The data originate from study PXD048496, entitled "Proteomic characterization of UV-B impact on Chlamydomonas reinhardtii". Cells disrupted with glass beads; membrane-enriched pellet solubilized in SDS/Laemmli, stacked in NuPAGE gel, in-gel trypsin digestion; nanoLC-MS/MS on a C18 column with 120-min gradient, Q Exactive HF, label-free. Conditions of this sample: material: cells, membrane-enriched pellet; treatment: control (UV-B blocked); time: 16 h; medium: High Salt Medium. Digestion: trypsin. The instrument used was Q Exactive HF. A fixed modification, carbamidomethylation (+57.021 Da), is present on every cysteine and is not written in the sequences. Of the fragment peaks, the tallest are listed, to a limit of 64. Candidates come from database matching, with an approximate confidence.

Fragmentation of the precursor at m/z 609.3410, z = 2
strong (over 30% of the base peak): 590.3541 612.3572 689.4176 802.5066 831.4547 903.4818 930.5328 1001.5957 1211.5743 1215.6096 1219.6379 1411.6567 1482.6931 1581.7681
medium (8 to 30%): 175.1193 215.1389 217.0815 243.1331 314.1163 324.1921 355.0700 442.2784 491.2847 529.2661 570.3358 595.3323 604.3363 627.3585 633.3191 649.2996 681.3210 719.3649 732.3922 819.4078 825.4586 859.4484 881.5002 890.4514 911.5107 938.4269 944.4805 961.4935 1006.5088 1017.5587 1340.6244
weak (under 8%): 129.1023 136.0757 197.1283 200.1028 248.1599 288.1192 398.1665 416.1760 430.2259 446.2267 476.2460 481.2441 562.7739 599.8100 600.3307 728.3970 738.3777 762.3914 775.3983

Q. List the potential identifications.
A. TDAQLVVGSVTK - confident

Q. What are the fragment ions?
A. 129.1023 (y1-H2O), 217.0815 (b2), 248.1599 (y2), 288.1192 (b3), 398.1665 (b4-H2O), 416.1760 (b4), 491.2847 (y5), 529.2661 (b5), 590.3541 (y6), 600.3307 (precursor-H2O^2), 689.4176 (y7), 802.5066 (y8), 1001.5957 (y10)

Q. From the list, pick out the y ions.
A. y2, y5, y6, y7, y8 and y10.

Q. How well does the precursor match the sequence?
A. Expected m/z 609.3404; deviation +0.9 ppm.